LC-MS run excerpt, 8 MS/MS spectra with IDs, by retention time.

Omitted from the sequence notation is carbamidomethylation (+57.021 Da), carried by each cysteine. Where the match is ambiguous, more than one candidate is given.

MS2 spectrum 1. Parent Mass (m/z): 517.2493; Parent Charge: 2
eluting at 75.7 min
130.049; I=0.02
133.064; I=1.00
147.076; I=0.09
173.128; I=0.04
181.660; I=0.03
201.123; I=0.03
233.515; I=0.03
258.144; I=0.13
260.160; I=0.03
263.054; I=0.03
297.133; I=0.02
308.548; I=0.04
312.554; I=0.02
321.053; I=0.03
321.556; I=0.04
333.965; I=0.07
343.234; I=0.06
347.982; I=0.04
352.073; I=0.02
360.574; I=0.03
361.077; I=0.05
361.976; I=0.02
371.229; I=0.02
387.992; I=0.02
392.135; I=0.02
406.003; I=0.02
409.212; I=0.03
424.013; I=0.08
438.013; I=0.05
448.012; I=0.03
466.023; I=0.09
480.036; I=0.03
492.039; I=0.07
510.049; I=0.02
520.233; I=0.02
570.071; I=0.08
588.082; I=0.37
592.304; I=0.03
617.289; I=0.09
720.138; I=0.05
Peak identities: 592.30 [y5] | 409.21 [y7(2+) +PQ]
Top candidate: TDPQTQSTR (good, 90%)
Error: +0.4 ppm; Explained intensity: 2%; Protein: NAD(P) transhydrogenase subunit alpha part 1 (pntAa, P96832); Organism: Mycobacterium tuberculosis; Order not fixed by the main ion series: T1-D2, P3-Q4, T5-R9

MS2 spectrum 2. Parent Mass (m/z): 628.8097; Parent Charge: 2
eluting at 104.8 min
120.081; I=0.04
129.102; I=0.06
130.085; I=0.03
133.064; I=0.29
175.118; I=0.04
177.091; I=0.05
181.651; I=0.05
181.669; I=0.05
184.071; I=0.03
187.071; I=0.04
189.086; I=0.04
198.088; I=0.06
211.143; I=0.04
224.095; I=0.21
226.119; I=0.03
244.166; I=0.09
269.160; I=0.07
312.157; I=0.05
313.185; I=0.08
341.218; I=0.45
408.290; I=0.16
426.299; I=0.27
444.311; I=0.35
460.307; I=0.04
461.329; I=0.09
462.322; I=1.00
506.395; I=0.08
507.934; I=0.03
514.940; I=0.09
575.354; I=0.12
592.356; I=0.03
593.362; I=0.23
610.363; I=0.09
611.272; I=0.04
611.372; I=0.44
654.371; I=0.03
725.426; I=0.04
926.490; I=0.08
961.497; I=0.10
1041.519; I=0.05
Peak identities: 244.17 [y2 +PK] | 341.22 [y3 +P] | 654.37 [y6 +EAL] | 725.43 [y7 +A] | 926.49 [y10 +GGS] | 1041.52 [y11 +D] | 129.10 [y1-H2O] | 130.09 [y1-NH3] | 198.09 [b3-H2O]
Top candidate: GSADGGSAEALPPK (good, 90%)
Error: +0.3 ppm; Explained intensity: 17%; Protein: Uncharacterised methyltransferase Rv1498c (Rv1498c, P9WLW9); Organism: Mycobacterium tuberculosis; Order not fixed by the main ion series: G1-A3, G5-S7, E9-L11, P13-K14

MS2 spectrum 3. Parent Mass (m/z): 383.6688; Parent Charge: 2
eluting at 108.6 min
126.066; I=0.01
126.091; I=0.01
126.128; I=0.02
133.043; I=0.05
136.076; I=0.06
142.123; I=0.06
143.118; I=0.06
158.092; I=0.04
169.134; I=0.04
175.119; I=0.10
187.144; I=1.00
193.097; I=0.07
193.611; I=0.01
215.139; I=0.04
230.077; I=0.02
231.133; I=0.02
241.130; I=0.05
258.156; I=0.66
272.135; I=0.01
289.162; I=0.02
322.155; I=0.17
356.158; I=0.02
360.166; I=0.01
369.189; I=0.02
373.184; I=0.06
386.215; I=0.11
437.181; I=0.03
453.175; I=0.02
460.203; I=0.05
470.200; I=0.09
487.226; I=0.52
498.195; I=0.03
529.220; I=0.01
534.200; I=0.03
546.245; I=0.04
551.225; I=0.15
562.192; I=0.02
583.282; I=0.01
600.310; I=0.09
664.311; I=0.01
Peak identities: 175.12 [y1 +R] | 289.16 [y3 +GG] | 386.22 [y4 +P] | 193.61 [y4(2+)] | 546.25 [y5 +C] | 158.09 [y1-NH3] | 272.14 [y3-NH3] | 369.19 [y4-NH3] | 529.22 [y5-NH3] | 193.10 [a2] | 133.04 [immonium C(cam)] | 136.08 [immonium Y]
Top candidate: GYCPGGR (good, 90%)
Error: +0.3 ppm; Explained intensity: 14%; Protein: Secreted protein (Rv0061c, I6X8E6); Organism: Mycobacterium tuberculosis; Order not fixed by the main ion series: G1-Y2

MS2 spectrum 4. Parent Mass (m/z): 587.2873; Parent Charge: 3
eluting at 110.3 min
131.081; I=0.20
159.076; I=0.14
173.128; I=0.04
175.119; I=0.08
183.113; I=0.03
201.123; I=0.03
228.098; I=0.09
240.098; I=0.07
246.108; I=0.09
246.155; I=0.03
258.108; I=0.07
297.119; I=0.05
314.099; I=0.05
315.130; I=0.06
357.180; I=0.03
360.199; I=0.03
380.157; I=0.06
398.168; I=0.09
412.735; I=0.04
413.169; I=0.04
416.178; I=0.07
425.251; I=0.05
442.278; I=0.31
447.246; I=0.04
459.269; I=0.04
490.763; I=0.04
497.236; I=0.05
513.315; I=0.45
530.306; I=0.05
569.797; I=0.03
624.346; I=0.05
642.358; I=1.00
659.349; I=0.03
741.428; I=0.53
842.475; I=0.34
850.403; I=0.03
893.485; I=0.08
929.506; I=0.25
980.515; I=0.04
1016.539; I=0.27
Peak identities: 175.12 [y1 +R] | 360.20 [y3 +AN] | 459.27 [y4 +V] | 530.31 [y5 +A] | 659.35 [y6 +E] | 357.18 [y7-NH3(2+)] | 314.10 [b3-H2O] | 413.17 [b4-H2O]
Top candidate: DDTVIVDGGGTAEAVANR (good, 90%)
Error: +0.9 ppm; Explained intensity: 7%; Protein: Chaperonin GroEL 1 (groEL1, P9WPE9); Organism: Mycobacterium tuberculosis; Order not fixed by the main ion series: D1-A12, A16-N17
Another precursor seems to contribute: SASSTVEAPVAR (2+), giving 159.08 [b2] | 246.11 [b3] | 246.16 [y2] | 442.28 [y4] | 513.32 [y5] | 642.36 [y6] | 741.43 [y7] | 842.48 [y8] | 929.51 [y9] | 1016.54 [y10]

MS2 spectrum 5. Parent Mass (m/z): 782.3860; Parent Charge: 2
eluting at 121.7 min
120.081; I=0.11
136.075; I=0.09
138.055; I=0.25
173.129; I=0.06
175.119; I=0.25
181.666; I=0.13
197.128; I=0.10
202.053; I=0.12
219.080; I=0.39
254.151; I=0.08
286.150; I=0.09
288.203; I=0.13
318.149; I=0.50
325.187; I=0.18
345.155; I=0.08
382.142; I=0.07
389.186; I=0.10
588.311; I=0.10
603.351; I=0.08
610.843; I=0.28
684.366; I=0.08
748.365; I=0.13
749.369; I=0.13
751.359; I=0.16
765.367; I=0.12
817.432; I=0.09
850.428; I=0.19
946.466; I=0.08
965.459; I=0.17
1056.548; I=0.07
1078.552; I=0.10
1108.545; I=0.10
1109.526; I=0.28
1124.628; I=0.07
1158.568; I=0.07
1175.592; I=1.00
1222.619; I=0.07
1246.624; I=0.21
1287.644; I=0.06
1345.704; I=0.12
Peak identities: 175.12 [y1 +R] | 751.36 [y7] | 850.43 [y8 +V] | 965.46 [y9 +D] | 1175.59 [y11 +PL] | 1246.62 [y12 +A] | 1345.70 [y13 +V] | 219.08 [b2 +AM(+15.99)] | 318.15 [b3 +V] | 389.19 [b4 +A] | 1158.57 [y11-NH3] | 254.15 [b3-CH4SO] | 325.19 [b4-CH4SO]
Top candidate: AM(+15.99)VAPLDVSSSESVR (firm, 99%)
Error: -2.3 ppm; Explained intensity: 52%; Protein: Probable oxidoreductase (Rv1050, O53398); Organism: Mycobacterium tuberculosis; Order not fixed by the main ion series: A1-M2, P5-L6, S9-V14

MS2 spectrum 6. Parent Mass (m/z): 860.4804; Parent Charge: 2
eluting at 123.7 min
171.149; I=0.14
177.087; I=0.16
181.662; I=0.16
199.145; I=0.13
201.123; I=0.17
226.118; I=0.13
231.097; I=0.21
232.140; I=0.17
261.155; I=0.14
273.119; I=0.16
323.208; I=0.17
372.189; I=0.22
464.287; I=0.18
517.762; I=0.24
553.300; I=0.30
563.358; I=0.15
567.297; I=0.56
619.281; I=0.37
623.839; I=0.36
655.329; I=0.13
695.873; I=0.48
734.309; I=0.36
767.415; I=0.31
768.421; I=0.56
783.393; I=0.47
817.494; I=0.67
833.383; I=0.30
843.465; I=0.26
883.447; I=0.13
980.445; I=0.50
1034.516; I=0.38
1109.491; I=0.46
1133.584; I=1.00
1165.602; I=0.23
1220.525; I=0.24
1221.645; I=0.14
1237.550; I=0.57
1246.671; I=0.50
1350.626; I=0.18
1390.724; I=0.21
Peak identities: 177.09 [y2 +TG] | 655.33 [b6] | 783.39 [b7 +Q] | 1034.52 [b10 +PPG] | 1133.58 [b11 +V] | 1246.67 [b12 +I] | 464.29 [internal PPGVI] | 563.36 [internal PPGVIV]
Top candidate: LPELSDQPPGVIVVVTG (good, 90%)
Error: +0.5 ppm; Explained intensity: 24%; Protein: Vesiculogenesis and immune response regulator (virR, P96277); Organism: Mycobacterium tuberculosis; Order not fixed by the main ion series: L1-D6, P8-G10, T16-G17

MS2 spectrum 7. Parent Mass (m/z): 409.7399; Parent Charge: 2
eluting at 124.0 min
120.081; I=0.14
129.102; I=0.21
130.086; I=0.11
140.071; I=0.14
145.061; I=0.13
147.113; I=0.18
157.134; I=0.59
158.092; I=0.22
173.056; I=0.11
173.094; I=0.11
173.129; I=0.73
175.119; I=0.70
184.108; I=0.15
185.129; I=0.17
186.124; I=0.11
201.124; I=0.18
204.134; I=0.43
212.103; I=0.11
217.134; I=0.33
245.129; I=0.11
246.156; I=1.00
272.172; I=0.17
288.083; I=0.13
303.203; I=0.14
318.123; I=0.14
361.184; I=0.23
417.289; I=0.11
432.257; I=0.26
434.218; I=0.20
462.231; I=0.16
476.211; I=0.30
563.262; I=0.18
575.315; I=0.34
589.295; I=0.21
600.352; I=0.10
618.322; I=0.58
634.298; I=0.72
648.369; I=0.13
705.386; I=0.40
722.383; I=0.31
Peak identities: 175.12 [y1 +R] | 246.16 [y2 +A] | 648.37 [y6] | 705.39 [y7 +G] | 158.09 [y1-NH3]
Top candidate: LGSTTIAR (firm, 98%)
Error: -0.6 ppm; Explained intensity: 23%; Protein: DNA primase (dnaG, P9WNW1); Organism: Mycobacterium tuberculosis; Order not fixed by the main ion series: S3-I6

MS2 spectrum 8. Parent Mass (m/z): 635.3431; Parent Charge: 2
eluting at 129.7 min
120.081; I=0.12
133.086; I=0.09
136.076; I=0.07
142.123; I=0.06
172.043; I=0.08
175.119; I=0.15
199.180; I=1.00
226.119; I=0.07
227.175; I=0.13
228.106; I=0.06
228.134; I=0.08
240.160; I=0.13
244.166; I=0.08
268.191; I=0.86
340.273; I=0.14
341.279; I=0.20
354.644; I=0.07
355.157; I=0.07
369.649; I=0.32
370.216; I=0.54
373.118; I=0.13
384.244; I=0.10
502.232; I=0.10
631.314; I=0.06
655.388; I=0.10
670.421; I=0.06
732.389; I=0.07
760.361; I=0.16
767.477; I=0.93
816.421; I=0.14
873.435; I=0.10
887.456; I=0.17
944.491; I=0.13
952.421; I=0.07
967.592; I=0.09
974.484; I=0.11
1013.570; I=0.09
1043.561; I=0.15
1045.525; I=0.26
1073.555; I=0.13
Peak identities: 175.12 [y1 +R] | 816.42 [y8] | 887.46 [y9 +A] | 1073.56 [y11 +SV]
Top candidate: VPSVAGLDVDAAR (good, 90%)
Error: -0.6 ppm; Explained intensity: 8%; Protein: Murein polymerase (ponA2, A0A5R1Z6W3); Organism: Mycobacterium tuberculosis; Order not fixed by the main ion series: V1-P2, S3-V4, G6-A12

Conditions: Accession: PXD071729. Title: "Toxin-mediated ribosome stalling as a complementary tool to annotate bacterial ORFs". The sample originates from Mycobacterium tuberculosis H37Rv. The study uses induction of the ribosome-stalling toxin VapC4 in Mycobacterium tuberculosis to find newly synthesized proteins and help annotate open reading frames. A vapC4 expression plasmid was induced (or not) with anhydrotetracycline in a parental strain and a vapBC4 deletion strain, and nascent proteins were labelled and enriched. Cultures induced with anhydrotetracycline 36 h, labelled with azidohomoalanine 12 h; newly synthesized proteins captured on alkyne click-chemistry resin, on-column trypsin digestion; label-free LC-MS/MS on Orbitrap Eclipse. Cleavage enzyme: trypsin. Run on Orbitrap Eclipse.